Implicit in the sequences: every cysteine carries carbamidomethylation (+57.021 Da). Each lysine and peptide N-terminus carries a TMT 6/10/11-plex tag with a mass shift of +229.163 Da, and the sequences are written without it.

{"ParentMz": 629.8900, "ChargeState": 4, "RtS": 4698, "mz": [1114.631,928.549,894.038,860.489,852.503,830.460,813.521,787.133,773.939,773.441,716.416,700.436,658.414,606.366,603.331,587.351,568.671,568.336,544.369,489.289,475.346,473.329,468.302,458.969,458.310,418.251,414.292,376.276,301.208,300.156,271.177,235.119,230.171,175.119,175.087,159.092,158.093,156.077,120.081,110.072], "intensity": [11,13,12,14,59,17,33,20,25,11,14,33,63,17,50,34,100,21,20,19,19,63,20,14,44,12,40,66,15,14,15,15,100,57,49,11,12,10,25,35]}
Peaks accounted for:
175.119  y1
458.310  y4
587.351  y5
700.436  y6
813.521  y7
928.549  y8
1114.631  y9
468.302  b6(3+)
852.503  b8(2+)
568.671  b8(3+)
606.366  b9(3+)
158.093  y1-NH3
271.177  y2-NH3
300.156  internal IEG
159.092  W immonium
230.171  cleaved tag
Candidate: KVTKEEWDIIEGLIR
Posterior probability: 0.90
PTMs: only the fixed ones
Molecular formula: C107[13C]12H197N24[15N]3O31
Precursor error: +13.0 ppm
Explained intensity: 47%
Backbone bonds with an ion: 7 of 14
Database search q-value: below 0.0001
Protein: 2,4-dienoyl-CoA reductase [(3E)-enoyl-CoA-producing], mitochondrial (Decr1, Q9CQ62)
Residues: 316-330
Organism: Mus musculus
Measured neutral mass: 2515.531 Da
Order not shown by the fragments: K1-E6, G12-I14

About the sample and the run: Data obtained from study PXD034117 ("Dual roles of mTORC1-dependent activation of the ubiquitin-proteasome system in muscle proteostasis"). In terms of species, the sample is from Mus musculus. Conditions of this sample: material: skeletal muscle. Digestion enzyme: trypsin. Spectra were acquired on Q Exactive HF.